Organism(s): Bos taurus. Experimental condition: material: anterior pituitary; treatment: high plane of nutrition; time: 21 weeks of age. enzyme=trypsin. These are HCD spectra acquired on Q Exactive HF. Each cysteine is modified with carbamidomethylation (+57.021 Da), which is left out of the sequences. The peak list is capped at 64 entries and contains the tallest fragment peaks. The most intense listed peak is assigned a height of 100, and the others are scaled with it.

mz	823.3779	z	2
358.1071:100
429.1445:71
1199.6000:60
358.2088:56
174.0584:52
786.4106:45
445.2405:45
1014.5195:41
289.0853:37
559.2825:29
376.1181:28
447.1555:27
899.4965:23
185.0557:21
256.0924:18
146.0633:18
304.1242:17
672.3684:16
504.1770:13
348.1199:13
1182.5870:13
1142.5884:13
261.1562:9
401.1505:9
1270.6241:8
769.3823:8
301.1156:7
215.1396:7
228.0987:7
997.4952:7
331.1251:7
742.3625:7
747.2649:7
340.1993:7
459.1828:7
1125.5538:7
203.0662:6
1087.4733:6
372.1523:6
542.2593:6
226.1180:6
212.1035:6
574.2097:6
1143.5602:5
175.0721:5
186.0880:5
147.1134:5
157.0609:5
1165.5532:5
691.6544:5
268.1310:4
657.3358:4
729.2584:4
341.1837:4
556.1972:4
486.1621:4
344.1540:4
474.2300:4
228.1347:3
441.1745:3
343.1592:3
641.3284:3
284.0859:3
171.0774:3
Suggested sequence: (ac)-MDSAGQDINLNSPNK (99%)
PTMs: acetylation on the N-terminus
Elemental formula: C66H108N20O27S
Calculated mass: 1644.7413 Da
Error: -0.1 ppm
Explained intensity: 84%
Bonds covered: 14 of 14
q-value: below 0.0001
Protein: TPD52 like 2 (TPD52L2, A0A3Q1MQD7)
Protein's organism: Bos taurus
Neutral mass: 1644.741 Da
Annotation:
358.1071:100 = b3-H2O
429.1445:71 = b4-H2O
1199.6000:60 = y11
358.2088:56 = y3
174.0584:52 = b1
786.4106:45 = y7
445.2405:45 = y4
1014.5195:41 = y9
289.0853:37 = b2
559.2825:29 = y5
376.1181:28 = b3
447.1555:27 = b4
899.4965:23 = y8
185.0557:21 = internal DS-H2O
256.0924:18 = unknown
146.0633:18 = a1
304.1242:17 = unknown
672.3684:16 = y6
504.1770:13 = b5
348.1199:13 = a3
1182.5870:13 = unknown
1142.5884:13 = y10
261.1562:9 = y2
401.1505:9 = unknown
1270.6241:8 = unknown
769.3823:8 = y7-NH3
301.1156:7 = internal GQD
215.1396:7 = unknown
228.0987:7 = unknown
997.4952:7 = y9-NH3
331.1251:7 = internal DSAG
742.3625:7 = unknown
747.2649:7 = b7
340.1993:7 = y3-H2O
459.1828:7 = unknown
1125.5538:7 = y10-NH3
203.0662:6 = internal DS
1087.4733:6 = b10
372.1523:6 = internal AGQD
542.2593:6 = y5-NH3
226.1180:6 = unknown
212.1035:6 = internal PN
574.2097:6 = unknown
1143.5602:5 = unknown
175.0721:5 = internal DS-CO
186.0880:5 = internal GQ
147.1134:5 = y1
157.0609:5 = unknown
1165.5532:5 = unknown
691.6544:5 = unknown
268.1310:4 = unknown
657.3358:4 = unknown
729.2584:4 = b7-H2O
341.1837:4 = y3-NH3
556.1972:4 = unknown
486.1621:4 = b5-H2O
344.1540:4 = internal SAGQ
474.2300:4 = unknown
228.1347:3 = internal IN
441.1745:3 = unknown
343.1592:3 = internal DIN
641.3284:3 = unknown
284.0859:3 = unknown
171.0774:3 = unknown